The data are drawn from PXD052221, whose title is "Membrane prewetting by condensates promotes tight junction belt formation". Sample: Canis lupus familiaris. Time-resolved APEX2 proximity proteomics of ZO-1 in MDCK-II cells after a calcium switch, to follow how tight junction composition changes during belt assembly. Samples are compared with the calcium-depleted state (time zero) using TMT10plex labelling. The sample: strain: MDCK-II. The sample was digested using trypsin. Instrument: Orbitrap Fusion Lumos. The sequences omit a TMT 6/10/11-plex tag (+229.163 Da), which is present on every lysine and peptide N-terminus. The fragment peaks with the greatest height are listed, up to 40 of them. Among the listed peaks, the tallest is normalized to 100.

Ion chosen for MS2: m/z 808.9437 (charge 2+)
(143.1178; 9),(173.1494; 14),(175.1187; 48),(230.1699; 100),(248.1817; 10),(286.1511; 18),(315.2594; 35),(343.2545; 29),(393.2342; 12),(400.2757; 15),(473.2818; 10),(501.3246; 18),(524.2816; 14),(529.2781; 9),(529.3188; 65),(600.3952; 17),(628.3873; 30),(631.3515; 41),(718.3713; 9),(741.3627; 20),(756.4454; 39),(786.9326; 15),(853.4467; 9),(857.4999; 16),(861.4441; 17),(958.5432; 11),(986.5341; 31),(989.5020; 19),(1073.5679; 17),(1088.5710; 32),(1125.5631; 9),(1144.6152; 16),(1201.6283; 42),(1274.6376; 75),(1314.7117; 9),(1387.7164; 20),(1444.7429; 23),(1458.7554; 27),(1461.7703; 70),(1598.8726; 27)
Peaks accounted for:
* 175.12 = y1
* 473.28 = y4
* 631.35 = y6
* 861.44 = y8
* 989.50 = y9
* 1088.57 = y10
* 1274.64 = y12
* 343.25 = b1
* 400.28 = b2
* 529.32 = b3
* 628.39 = b4
* 756.45 = b5
* 857.50 = b6
* 986.53 = b7
* 1073.57 = b8
* 1144.62 = b9
* 1201.63 = b10
* 1314.71 = b11
* 286.15 = y2-NH3
* 315.26 = a1
* 501.32 = a3
* 600.40 = a4
* 958.54 = a7
* 230.17 = cleaved tag
Proposed peptides: {"LGEVQTESAGIQR": "99%"}
Formula: C65[13C]4H118N19[15N]O24 | Monoisotopic mass: 1615.8732 Da | Matched intensity: 71% | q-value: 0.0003 | Protein's organism: Canis lupus | Order taken from the database: none